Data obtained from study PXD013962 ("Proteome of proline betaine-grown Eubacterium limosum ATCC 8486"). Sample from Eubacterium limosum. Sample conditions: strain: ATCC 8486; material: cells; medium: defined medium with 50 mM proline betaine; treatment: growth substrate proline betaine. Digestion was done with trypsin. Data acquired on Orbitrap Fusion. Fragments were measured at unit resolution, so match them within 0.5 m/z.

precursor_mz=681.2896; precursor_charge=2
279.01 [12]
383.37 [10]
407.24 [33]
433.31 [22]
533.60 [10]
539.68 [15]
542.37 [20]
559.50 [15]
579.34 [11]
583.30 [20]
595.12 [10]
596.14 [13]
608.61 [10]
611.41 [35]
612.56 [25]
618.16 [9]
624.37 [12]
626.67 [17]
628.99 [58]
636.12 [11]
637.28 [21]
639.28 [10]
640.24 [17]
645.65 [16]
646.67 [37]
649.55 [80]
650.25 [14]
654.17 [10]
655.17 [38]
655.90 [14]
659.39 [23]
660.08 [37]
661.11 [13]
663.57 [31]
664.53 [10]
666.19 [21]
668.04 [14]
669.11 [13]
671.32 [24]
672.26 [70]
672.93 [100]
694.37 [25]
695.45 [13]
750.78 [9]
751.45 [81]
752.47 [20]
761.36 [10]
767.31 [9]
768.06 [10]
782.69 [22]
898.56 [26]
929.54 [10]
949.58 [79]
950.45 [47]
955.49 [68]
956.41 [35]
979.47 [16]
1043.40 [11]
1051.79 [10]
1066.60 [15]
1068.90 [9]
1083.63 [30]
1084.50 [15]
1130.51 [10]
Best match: M[Oxidation]MQGFGGGFNSGR (50%) / MM[Oxidation]QGFGGGFNSGR (50%)
Same sequence; the site is what is uncertain.
Identified fragments (first sequence): b3 = 407.24 | y4 = 433.31 | y11^2 = 542.37 | a5 = 583.30 | b5 = 611.41 | y6 = 637.28 | b6-H2O = 650.25 | prec-H2O^2 = 672.26 | y7 = 694.37 | y7+i = 695.45 | y8 = 751.45 | y8+i = 752.47 | y9 = 898.56 | b9 = 929.54 | y10 = 955.49 | y10+i = 956.41 | b10 = 1043.40 | y11-NH3 = 1066.60 | y11 = 1083.63 | y11+i = 1084.50 | b11 = 1130.51